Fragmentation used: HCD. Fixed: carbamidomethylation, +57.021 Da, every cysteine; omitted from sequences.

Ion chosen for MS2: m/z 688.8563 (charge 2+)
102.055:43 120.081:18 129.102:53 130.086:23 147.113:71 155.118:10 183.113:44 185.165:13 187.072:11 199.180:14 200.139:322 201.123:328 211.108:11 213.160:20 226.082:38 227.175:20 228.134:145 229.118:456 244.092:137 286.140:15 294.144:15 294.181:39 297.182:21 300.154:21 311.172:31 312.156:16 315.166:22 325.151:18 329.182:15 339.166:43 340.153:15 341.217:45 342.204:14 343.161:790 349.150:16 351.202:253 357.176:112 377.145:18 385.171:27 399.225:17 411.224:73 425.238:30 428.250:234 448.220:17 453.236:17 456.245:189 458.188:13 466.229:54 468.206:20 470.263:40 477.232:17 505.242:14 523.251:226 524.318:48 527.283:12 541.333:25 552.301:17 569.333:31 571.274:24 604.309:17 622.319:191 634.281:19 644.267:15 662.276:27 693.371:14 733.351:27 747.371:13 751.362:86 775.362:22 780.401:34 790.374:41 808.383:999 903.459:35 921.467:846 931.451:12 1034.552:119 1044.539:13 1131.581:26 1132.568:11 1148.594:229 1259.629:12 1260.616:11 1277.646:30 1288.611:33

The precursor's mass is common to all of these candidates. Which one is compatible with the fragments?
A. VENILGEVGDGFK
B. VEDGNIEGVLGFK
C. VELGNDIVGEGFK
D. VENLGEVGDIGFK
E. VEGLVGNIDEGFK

Candidate A. Matched b and y ions: 16 for A, 6 for B, 8 for C, 10 for D and 8 for E.

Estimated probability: 99%
Assignments:
102.06: Imm-E
120.08: Imm-F
129.10: y1-H2O
130.09: y1-NH3
147.11: y1
187.07: int. GE
199.18: int. IL-CO
200.14: int. NI-CO
201.12: a2
211.11: b2-H2O
226.08: int. EN-H2O
227.18: int. IL
228.13: int. NI
229.12: b2
244.09: int. EN
286.14: int. GEV
294.18: y2
300.15: int. LGE
315.17: a3
325.15: b3-H2O
339.17: int. ENI-H2O
341.22: int. NIL
343.16: b3
351.20: y3
357.18: int. ENI
377.15: int. GDGF
399.23: int. LGEV
428.25: a4
448.22: y4-H2O
456.25: b4
466.23: y4
470.26: int. ENIL
505.24: y5-H2O
523.25: y5
541.33: a5
552.30: b5-NH3
569.33: b5
604.31: y6-H2O
622.32: y6
733.35: y7-H2O
751.36: y7
790.37: y8-H2O
808.38: y8
903.46: y9-H2O
921.47: y9
1034.55: y10
1148.59: y11
1259.63: y12-H2O
1260.62: y12-NH3
1277.65: y12